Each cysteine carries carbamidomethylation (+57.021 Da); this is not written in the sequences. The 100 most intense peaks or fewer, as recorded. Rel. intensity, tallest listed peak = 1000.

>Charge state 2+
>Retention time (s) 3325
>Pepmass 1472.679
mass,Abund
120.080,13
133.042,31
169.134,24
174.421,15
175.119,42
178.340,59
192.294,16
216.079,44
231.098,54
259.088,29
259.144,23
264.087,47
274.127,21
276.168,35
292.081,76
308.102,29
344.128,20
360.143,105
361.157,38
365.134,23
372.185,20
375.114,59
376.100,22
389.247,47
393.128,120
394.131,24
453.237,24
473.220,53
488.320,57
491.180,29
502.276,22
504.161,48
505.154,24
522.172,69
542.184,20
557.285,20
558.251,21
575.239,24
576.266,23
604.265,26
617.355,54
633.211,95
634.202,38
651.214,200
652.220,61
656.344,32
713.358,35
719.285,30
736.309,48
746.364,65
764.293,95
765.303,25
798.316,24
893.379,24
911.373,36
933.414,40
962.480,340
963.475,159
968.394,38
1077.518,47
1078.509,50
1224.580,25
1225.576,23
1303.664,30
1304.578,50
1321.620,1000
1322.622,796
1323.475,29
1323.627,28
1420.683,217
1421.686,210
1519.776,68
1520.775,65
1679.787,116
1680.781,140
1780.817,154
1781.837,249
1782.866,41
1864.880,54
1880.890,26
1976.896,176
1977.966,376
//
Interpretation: CMTEEIFGPVTCVVPFDSEEEVITR
Assignment confidence: 99%
Other candidates: none in contention
Elemental formula: C127H198N30O44S3 | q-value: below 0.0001 | Protein: 2-aminomuconic semialdehyde dehydrogenase (Aldh8a1, Q8BH00) | Observed mass: 2943.343 Da
Ion assignments:
m/z 120.080: Imm-F
m/z 133.042: a1
m/z 175.119: y1
m/z 231.098: internal TE
m/z 259.144: y2-NH3
m/z 264.087: a2
m/z 276.168: y2
m/z 292.081: b2
m/z 360.143: internal TEE
m/z 361.157: internal VTC
m/z 365.134: a3
m/z 375.114: b3-H2O
m/z 389.247: y3
m/z 393.128: b3
m/z 394.131: b3 isotope
m/z 488.320: y4
m/z 491.180: internal MTEE
m/z 504.161: b4-H2O
m/z 522.172: b4
m/z 617.355: y5
m/z 633.211: b5-H2O
m/z 651.214: b5
m/z 652.220: b5 isotope
m/z 656.344: internal PVTCVV
m/z 764.293: b6
m/z 765.303: b6 isotope
m/z 911.373: b7
m/z 962.480: y8
m/z 963.475: y8 isotope
m/z 968.394: b8
m/z 1077.518: y9
m/z 1224.580: y10
m/z 1225.576: y10 isotope
m/z 1304.578: y11-NH3
m/z 1321.620: y11
m/z 1322.622: y11 isotope
m/z 1323.627: y11 2nd isotope
m/z 1420.683: y12
m/z 1421.686: y12 isotope
m/z 1519.776: y13
m/z 1520.775: y13 isotope
m/z 1679.787: y14
m/z 1680.781: y14 isotope
m/z 1780.817: y15

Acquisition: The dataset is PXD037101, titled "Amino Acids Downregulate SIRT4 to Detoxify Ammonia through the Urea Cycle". In terms of species, the sample is from Mus musculus. Conditions of this sample: material: liver; extract: carbamyl-lysine peptide immunoenrichment. Proteins were cut into peptides with trypsin. Fragmentation by HCD; spectra measured on Orbitrap Fusion Lumos.